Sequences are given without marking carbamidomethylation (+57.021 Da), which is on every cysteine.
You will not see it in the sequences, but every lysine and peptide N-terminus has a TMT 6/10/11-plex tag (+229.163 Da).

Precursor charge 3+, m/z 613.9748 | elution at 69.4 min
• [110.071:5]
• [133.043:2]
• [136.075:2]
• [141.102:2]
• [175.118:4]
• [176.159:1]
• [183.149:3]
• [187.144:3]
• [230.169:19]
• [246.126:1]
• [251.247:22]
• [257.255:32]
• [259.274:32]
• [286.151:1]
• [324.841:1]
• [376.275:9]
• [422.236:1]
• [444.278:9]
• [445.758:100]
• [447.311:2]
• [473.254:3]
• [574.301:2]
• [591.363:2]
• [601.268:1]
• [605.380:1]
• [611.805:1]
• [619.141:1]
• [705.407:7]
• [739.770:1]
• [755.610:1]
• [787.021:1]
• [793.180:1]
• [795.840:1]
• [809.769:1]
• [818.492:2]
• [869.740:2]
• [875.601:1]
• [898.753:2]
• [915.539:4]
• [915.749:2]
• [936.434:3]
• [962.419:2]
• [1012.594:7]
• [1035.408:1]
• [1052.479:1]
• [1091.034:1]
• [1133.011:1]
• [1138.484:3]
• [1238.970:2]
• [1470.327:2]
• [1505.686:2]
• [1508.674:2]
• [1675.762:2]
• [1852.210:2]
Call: GADTCNNICASAK (90%)
Mods: only the fixed ones | Molecular formula: C68[13C]8H128N20[15N]2O26S2 | Calculated monoisotopic mass: 1838.9021 Da | Precursor error: +0.3 ppm | Source protein: Uncharacterized protein (MGAL_10B016072, A0A8B6FQ26)
Interpreted peaks: intact tag at 230.169, y1 at 376.275, b3 at 473.254, b4 at 574.301, imm C(cam) at 133.043, b7 at 962.419, y2 at 447.311, y4 at 605.380

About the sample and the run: The sample material stems from Mytilus galloprovincialis. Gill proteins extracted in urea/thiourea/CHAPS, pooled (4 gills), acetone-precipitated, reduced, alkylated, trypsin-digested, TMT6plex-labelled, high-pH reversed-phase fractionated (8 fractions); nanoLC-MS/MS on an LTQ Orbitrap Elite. Digestion enzyme: trypsin. MS instrument: LTQ Orbitrap Elite.